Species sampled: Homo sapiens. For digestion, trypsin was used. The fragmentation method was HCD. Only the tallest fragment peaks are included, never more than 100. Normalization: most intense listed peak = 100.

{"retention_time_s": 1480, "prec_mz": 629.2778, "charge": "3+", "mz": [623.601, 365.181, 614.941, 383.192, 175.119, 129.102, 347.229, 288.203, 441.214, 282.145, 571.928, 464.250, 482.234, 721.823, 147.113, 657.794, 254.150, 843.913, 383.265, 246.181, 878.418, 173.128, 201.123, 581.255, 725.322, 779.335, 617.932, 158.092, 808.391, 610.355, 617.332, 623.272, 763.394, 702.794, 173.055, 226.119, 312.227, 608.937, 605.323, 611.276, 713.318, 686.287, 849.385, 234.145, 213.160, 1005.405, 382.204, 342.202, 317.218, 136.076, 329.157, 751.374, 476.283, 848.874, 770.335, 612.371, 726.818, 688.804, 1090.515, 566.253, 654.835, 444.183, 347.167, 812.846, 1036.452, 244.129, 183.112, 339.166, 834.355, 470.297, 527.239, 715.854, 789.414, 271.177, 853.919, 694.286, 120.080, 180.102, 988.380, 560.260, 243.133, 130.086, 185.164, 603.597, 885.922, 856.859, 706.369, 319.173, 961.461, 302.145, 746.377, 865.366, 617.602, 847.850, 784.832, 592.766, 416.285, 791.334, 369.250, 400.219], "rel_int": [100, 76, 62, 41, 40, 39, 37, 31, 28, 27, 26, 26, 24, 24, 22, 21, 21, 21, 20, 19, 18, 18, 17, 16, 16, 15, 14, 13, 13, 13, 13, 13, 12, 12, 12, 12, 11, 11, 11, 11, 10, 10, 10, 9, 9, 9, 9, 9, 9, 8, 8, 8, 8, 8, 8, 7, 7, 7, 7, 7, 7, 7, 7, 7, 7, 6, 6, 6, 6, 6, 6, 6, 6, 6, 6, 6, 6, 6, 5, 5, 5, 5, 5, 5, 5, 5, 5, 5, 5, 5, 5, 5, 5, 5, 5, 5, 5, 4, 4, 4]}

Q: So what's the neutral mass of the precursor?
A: 1884.812 Da, calculated as (m/z − 1.00728) × 3.

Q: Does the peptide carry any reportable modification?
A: Yes, specifically carbamylation on the N-terminus.

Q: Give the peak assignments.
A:
m/z 175.119: y1
m/z 319.173: y3
m/z 482.234: y4
m/z 611.276: y5
m/z 725.322: y6
m/z 441.214: y7 2+
m/z 527.239: y9 2+
m/z 657.794: y12 2+
m/z 721.823: y13 2+
m/z 779.335: y14 2+
m/z 571.928: y15 3+
m/z 173.055: b1
m/z 329.157: b2
m/z 444.183: b3
m/z 686.287: b6
m/z 1005.405: b9
m/z 581.255: b10 2+
m/z 702.794: b12 2+
m/z 812.846: b14 2+
m/z 158.092: y1-NH3
m/z 302.145: y3-NH3
m/z 1036.452: y9-NH3
m/z 713.318: y13-NH3 2+
m/z 770.335: y14-H2O 2+
m/z 848.874: y15-NH3 2+
m/z 988.380: b9-NH3
m/z 694.286: b12-NH3 2+
m/z 847.850: b15-NH3 2+
m/z 623.272: prec-H2O 3+
m/z 623.601: prec-NH3 3+
m/z 120.080: imm(F)
m/z 136.076: imm(Y)

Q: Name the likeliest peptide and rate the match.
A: {"[+43.0058]-ERDQGGFGDRNEYGSR": 0.99}